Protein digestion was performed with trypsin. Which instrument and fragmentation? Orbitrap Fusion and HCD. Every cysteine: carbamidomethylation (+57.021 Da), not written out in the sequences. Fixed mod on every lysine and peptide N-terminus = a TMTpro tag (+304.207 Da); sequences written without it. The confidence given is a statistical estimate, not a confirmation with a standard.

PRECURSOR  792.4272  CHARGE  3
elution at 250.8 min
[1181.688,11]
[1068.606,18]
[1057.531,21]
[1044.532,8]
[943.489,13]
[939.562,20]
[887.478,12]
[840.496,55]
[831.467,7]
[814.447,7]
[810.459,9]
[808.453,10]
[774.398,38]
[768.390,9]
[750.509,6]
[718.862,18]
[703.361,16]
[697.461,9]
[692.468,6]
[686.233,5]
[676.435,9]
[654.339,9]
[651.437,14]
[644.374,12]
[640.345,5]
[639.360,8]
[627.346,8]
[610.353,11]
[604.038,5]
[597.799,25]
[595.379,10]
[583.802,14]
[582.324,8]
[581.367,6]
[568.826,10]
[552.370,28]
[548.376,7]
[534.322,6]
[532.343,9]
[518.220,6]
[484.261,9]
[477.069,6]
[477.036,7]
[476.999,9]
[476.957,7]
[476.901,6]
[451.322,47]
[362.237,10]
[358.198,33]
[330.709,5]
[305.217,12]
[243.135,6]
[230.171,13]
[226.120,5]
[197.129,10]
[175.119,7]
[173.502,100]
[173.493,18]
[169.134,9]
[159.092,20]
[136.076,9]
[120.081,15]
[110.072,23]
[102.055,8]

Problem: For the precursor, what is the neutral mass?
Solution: Applying (m/z − 1.00728) × 3 yields 2374.260 Da.

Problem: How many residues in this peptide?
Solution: The peptide is 19 residues long.

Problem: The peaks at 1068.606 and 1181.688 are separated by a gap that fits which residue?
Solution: The gap amounts to 113.082; the matching residue is leucine or isoleucine (L/I) at residue mass 113.084.

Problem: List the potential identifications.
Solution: ASFFGENHLEVPVPSALTR
Confidence in the match: 99%

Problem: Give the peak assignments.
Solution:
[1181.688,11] y(11)
[1068.606,18] y(10)
[1057.531,21] b(7)
[1044.532,8] unassigned
[943.489,13] b(6)
[939.562,20] y(9)
[887.478,12] unassigned
[840.496,55] y(8)
[831.467,7] unassigned
[814.447,7] b(5)
[810.459,9] unassigned
[808.453,10] unassigned
[774.398,38] unassigned
[768.390,9] b(11)++
[750.509,6] unassigned
[718.862,18] b(10)++
[703.361,16] unassigned
[697.461,9] unassigned
[692.468,6] unassigned
[686.233,5] unassigned
[676.435,9] unassigned
[654.339,9] b(9)++
[651.437,14] unassigned
[644.374,12] y(6)
[640.345,5] unassigned
[639.360,8] unassigned
[627.346,8] y(6)-NH3
[610.353,11] b(3)
[604.038,5] unassigned
[597.799,25] b(8)++
[595.379,10] unassigned
[583.802,14] unassigned
[582.324,8] unassigned
[581.367,6] unassigned
[568.826,10] unassigned
[552.370,28] unassigned
[548.376,7] unassigned
[534.322,6] unassigned
[532.343,9] unassigned
[518.220,6] unassigned
[484.261,9] unassigned
[477.069,6] unassigned
[477.036,7] unassigned
[476.999,9] unassigned
[476.957,7] unassigned
[476.901,6] unassigned
[451.322,47] unassigned
[362.237,10] unassigned
[358.198,33] unassigned
[330.709,5] unassigned
[305.217,12] intact tag
[243.135,6] unassigned
[230.171,13] unassigned
[226.120,5] unassigned
[197.129,10] unassigned
[175.119,7] y(1)
[173.502,100] unassigned
[173.493,18] unassigned
[169.134,9] unassigned
[159.092,20] unassigned
[136.076,9] unassigned
[120.081,15] Imm-F
[110.072,23] Imm-H
[102.055,8] Imm-E

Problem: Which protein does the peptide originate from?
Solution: Chondroitin sulfate proteoglycan 4 (Cspg4, Q8VHY0), residues 30 to 48.

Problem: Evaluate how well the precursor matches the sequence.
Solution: With a calculated m/z of 792.4275, the error comes to -0.3 ppm.

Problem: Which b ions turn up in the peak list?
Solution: b3, b5, b6, b7, b8, b9, b10 and b11.

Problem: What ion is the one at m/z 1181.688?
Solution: m/z 1181.688 is due to y(11), that is, the last 11 residues (LEVPVPSALTR), charge 1+.